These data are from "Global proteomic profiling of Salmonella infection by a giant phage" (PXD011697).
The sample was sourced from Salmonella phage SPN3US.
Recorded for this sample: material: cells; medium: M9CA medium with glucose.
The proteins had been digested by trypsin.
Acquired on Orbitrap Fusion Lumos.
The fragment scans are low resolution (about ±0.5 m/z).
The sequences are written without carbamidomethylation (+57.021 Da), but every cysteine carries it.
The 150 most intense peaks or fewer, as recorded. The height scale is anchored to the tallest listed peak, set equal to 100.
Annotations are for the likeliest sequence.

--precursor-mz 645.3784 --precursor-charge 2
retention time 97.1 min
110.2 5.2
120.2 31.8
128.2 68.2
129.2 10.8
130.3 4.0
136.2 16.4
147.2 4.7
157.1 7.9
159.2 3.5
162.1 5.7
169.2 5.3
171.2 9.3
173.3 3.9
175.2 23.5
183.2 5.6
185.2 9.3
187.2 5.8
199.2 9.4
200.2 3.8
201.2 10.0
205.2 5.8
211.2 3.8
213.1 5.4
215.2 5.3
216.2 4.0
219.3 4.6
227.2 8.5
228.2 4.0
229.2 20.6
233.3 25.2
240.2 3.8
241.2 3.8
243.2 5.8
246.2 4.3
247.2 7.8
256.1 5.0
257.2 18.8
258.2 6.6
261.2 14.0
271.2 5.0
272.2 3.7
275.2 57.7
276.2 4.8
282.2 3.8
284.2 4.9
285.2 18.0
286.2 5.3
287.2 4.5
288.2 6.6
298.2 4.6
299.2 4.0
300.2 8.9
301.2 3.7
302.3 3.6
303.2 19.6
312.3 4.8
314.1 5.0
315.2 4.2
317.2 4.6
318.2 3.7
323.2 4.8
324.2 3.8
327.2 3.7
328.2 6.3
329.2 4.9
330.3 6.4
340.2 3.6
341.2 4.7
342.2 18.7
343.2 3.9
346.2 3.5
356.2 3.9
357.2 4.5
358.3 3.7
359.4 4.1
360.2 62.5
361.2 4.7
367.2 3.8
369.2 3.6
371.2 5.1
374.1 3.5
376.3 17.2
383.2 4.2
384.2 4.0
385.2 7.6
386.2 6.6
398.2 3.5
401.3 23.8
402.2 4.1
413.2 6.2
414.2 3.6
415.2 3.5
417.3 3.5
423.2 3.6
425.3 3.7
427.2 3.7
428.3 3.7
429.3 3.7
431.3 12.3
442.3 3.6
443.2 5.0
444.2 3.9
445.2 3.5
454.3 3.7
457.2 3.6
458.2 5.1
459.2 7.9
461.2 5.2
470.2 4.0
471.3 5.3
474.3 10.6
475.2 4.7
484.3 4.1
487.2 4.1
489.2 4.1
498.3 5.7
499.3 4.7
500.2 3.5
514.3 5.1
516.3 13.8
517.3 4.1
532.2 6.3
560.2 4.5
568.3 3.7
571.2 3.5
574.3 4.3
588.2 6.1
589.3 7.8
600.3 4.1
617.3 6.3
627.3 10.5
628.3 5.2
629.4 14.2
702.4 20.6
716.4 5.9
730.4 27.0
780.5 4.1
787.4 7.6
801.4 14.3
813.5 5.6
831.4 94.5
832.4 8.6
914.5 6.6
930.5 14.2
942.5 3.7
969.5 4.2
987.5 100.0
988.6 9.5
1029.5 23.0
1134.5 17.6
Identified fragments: y1-H2O at 157.1 | y1 at 175.2 | a2 at 233.3 | b2-H2O at 243.2 | y2-NH3 at 257.2 | b2 at 261.2 | y3-NH3 at 356.2 | b3 at 376.3 | y7++ at 401.3 | a4 at 461.2 | b4-H2O at 471.3 | y4 at 474.3 | b4 at 489.2 | y6 at 702.4 | y7 at 801.4 | y9 at 1029.5
Candidates:
* FLDLVIDTVVR | secure, 99%
Modified residues: none
Elemental formula: C60H100N14O17
Matched intensity: 16%
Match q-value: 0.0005
Protein: Uncharacterized protein (SPN3US_0016, G5DEA9)
Location: 27-37
Protein's organism: Salmonella phage
Order taken from the database: F1-L2, I6-D7, T8-V10